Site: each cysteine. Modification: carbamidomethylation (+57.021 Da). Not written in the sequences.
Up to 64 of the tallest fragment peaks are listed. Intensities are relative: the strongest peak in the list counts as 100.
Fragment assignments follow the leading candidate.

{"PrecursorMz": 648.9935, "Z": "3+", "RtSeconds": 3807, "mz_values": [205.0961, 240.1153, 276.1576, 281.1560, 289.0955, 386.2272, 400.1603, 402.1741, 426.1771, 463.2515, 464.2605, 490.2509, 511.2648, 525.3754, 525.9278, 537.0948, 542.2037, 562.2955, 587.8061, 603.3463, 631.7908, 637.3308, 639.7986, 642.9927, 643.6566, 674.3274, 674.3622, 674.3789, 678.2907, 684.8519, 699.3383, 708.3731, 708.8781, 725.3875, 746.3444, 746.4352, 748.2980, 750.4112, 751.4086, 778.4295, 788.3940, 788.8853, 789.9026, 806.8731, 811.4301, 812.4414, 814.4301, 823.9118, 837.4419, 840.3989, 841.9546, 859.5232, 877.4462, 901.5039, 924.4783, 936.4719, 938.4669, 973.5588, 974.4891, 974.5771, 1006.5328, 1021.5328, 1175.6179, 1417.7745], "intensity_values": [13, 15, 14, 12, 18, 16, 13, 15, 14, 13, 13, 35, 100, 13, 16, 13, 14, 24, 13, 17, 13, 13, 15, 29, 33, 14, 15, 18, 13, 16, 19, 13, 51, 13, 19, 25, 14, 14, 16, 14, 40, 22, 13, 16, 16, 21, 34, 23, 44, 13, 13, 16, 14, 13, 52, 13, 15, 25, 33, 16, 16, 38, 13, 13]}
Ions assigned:
| m/z | ion |
|---|---|
| 276.16 | y_2 |
| 490.25 | y_4 |
| 674.38 | y_6 |
| 811.43 | y_7 |
| 974.49 | y_8 |
| 587.81 | y_10^2+ |
| 708.37 | y_13^2+ |
| 788.39 | y_14^2+ |
| 823.91 | y_15^2+ |
| 281.16 | b_3-18 |
| 840.40 | b_9-18 |
| 642.99 | precursor-18^3+ |
Interpretation: QGLACGALSLYHIAVDEK
Confidence: 99%
Mods: only the fixed ones; Mass error: -9.7 ppm; Intensity explained: 20%; Cleavages seen: 9 of 17; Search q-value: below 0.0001; Taxon: Homo sapiens; Residues the ladder does not order: Q1-L3, G6-L8, S9-L10, I13-A14, V15-D16, E17-K18
Probably mixed in: EFPSSFESLVR, 2+, precursor 649.32. Ions: y_5 603.35, y_6 750.41, y_7 837.44, y_8 924.48, y_9 1021.53

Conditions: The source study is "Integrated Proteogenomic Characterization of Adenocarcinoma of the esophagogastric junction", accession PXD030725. organism=Homo sapiens. Sample details: material: esophagogastric junction tissue. Protein cleavage by trypsin. Mass spectrometer: autoflex.